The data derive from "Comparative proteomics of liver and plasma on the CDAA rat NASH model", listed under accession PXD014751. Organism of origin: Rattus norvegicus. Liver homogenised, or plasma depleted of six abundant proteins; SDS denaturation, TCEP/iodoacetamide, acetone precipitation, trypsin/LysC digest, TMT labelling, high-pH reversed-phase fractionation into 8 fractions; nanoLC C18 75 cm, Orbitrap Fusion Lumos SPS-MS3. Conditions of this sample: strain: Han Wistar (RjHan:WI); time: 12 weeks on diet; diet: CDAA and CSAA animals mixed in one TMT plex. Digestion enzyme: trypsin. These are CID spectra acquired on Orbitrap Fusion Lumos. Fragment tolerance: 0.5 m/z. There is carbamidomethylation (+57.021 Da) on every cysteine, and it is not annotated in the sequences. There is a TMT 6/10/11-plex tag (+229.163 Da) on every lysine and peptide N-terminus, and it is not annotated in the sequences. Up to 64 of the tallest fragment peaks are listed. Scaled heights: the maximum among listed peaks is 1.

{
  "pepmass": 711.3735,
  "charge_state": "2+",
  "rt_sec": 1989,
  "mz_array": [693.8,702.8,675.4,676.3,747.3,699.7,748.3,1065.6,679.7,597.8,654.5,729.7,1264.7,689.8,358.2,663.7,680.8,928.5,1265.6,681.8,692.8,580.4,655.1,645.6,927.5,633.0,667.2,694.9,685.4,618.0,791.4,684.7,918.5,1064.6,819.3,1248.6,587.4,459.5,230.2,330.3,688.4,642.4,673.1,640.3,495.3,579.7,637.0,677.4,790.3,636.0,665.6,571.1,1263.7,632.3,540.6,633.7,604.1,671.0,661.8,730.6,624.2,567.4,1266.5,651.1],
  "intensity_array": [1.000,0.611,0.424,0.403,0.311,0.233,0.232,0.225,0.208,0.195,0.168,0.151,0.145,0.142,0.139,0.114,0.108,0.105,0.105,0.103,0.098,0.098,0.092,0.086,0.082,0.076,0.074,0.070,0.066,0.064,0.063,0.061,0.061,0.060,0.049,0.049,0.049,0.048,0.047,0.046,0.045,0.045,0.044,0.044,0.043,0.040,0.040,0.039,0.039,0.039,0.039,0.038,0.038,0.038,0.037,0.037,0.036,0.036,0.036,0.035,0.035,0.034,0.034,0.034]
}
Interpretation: QHHDAVTGTAR (prob. 0.99)
Modified residues: only the fixed ones; Molecular formula: C56[13C]4H97N20[15N]O19; Calculated mass: 1420.7374 Da; Precursor error: -3.5 ppm; Share of listed intensity explained: 24%; Cleavages seen: 4 of 10; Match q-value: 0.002; Precursor neutral mass: 1420.732 Da; Peptide ends: one end was not made by the enzyme; Order taken from the database: A5-R11
Peak assignments: [(358.2, "b1"), (495.3, "b2"), (587.4, "y6-NH3"), (632.3, "b3"), (675.4, "y7"), (702.8, "prec-H2O^2"), (747.3, "b4"), (790.3, "y8"), (927.5, "y9"), (1064.6, "y10")]